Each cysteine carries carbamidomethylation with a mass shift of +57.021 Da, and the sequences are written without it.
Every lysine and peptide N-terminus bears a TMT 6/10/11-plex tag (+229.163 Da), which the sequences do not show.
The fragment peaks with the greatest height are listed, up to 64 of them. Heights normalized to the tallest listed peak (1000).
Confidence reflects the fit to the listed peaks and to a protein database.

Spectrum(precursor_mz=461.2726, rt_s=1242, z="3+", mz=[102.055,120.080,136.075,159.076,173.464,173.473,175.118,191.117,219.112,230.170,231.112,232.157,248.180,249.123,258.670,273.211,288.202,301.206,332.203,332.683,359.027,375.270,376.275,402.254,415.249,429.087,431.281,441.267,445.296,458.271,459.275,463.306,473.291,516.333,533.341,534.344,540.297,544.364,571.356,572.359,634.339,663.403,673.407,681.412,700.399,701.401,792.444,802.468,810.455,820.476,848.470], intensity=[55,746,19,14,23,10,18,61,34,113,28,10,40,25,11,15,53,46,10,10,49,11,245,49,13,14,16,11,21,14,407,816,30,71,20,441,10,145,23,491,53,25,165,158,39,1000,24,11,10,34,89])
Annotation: 376.275 [y1 +K]; 463.306 [y2 +S]; 232.157 [y2^2]; 534.344 [y3 +A]; 681.412 [y4 +F]; 810.455 [y5 +E]; 301.206 [b1 +A]; 402.254 [b2 +T]; 459.275 [b3 +G]; 572.359 [b4 +L]; 701.401 [b5 +E]; 848.470 [b6 +F]; 445.296 [y2-H2O]; 516.333 [y3-H2O]; 258.670 [y3-H2O^2]; 663.403 [y4-H2O]; 332.203 [y4-H2O^2]; 792.444 [y5-H2O]; 441.267 [b3-H2O]; 273.211 [a1]; 431.281 [a3]; 544.364 [a4]; 673.407 [a5]; 820.476 [a6]; 159.076 [int TG]; 191.117 [int FA-CO]; 219.112 [int FA]; 102.055 [imm E]; 120.080 [imm F]; 230.170 [tag ion]
Sequences that fit:
1) ATGLEFASK (high)
Modifications: only the fixed ones; Elemental formula: C57[13C]8H106N12[15N]2O18; Error: -4.3 ppm; Matched intensity: 91%; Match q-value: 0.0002; Protein: Endonuclease (CTHT_0069470, G0SHB9); Taxon: Chaetomium thermophilum; Stretches of unproven order: none

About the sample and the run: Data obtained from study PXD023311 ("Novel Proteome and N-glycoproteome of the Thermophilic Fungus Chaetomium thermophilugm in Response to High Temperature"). The specimen is from Thermochaetoides thermophila. The sample: strain: CGMCC 3.17990; material: mycelium; medium: CCM medium; time: 3 days growth; temperature: 30, 50 and 55 °C mixed in one TMT set; fraction: 9. Proteins were proteolysed with trypsin. Instrument: Q Exactive Plus; fragmentation: HCD.